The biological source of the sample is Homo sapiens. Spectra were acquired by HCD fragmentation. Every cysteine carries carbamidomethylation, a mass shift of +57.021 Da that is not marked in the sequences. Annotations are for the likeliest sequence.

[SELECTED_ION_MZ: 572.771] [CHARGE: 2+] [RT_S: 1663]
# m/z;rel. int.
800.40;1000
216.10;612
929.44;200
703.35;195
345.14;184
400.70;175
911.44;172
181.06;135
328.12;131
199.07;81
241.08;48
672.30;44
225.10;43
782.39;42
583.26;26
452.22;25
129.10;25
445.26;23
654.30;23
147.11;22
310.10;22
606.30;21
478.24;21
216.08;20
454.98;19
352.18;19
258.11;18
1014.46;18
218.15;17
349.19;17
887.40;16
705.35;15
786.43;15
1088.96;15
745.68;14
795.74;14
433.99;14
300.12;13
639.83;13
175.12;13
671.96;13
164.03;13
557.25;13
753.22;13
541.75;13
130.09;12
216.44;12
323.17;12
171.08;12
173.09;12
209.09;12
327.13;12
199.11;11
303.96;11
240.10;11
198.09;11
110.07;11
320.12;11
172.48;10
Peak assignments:
147.11  y1
218.15  y2
349.19  y3
478.24  y4
606.30  y5
703.35  y6
352.18  y6++
800.40  y7
400.70  y7++
929.44  y8
216.10  b2
345.14  b3
129.10  y1-H2O
130.09  y1-NH3
782.39  y7-H2O
911.44  y8-H2O
198.09  b2-H2O
199.07  b2-NH3
327.13  b3-H2O
328.12  b3-NH3
240.10  internal-QE-H2O
258.11  internal-QE
323.17  internal-PPQ
452.22  internal-QEPP
557.25  internal-PQEMA
654.30  internal-PPQEMA
ID: SQEPPQEMAK [0.99]
Calculated monoisotopic mass: 1143.5230 Da
Explained intensity: 82%
Backbone bonds with an ion: 8 of 9
Organism: Homo sapiens
Measured neutral mass: 1143.527 Da
Stretches of unproven order: S1-Q2